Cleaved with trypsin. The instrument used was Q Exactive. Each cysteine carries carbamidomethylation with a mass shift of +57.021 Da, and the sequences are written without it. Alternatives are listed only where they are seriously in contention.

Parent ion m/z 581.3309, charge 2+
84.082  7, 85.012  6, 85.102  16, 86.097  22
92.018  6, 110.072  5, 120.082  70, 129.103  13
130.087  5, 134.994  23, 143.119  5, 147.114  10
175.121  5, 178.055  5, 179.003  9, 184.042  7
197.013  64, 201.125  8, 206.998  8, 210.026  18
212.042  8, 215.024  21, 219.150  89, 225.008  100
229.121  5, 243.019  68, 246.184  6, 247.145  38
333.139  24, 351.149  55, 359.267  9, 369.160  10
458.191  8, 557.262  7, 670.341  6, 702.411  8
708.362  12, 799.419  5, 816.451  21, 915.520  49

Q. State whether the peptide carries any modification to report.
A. No, there is none to report.

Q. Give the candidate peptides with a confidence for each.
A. {"FVVNDEVLVK": "very strong"}

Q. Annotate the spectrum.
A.
a2+: 219.150
immonium F: 120.082
y8+: 915.520
b2+: 247.145
immonium L/I: 86.097
y7+: 816.451
y1-H2O+: 129.103
y1+: 147.114
y3+: 359.267
y6+: 702.411
internal VNDE: 458.191
immonium K-NH3: 84.082
y2+: 246.184
y7-NH3+: 799.419
y1-NH3+: 130.087

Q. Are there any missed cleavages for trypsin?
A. Missed cleavages: none.

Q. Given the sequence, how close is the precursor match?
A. Calc. m/z 581.3293, error +2.7 ppm.